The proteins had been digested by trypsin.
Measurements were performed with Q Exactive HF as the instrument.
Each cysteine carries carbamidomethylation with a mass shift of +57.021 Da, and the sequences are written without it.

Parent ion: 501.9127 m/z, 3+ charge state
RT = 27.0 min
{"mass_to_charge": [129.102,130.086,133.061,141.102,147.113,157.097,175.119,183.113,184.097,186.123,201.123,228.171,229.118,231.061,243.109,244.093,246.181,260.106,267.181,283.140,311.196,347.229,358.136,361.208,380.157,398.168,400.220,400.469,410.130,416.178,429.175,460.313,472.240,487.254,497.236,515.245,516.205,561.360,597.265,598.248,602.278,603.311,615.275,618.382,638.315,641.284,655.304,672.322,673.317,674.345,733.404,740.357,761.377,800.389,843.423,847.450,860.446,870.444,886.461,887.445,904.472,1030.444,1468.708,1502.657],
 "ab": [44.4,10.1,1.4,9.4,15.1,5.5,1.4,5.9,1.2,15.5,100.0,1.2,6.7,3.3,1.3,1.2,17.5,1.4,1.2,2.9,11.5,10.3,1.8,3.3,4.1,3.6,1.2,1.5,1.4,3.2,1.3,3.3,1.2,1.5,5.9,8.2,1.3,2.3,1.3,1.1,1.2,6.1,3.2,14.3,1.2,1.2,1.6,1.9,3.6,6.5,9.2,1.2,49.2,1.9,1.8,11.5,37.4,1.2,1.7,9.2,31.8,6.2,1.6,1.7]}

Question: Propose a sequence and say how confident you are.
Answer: DIDDGKVSANQDVK (confident)

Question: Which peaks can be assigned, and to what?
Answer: y1-H2O (129.102), y1-NH3 (130.086), y1 (147.113), int(GK) (186.123), a2 (201.123), y2-H2O (228.171), b2 (229.118), int(DD) (231.061), int(NQ) (243.109), int(QD) (244.093), y2 (246.181), int(NQD) (358.136), y3 (361.208), int(DGKV) (400.220), int(DDGK) (416.178), int(ANQD) (429.175), y4-NH3 (472.240), y5 (603.311), y12^2 (638.315), y6 (674.345), y7 (761.377), y8-NH3 (843.423), y8 (860.446)
Apparently also in the isolation window: VGNDGTITVK, charge 2, m/z 502.27; its peaks: b2 (157.097), y3 (347.229), y4 (460.313), y5 (561.360), y6 (618.382), y7 (733.404), y8 (847.450), y9 (904.472)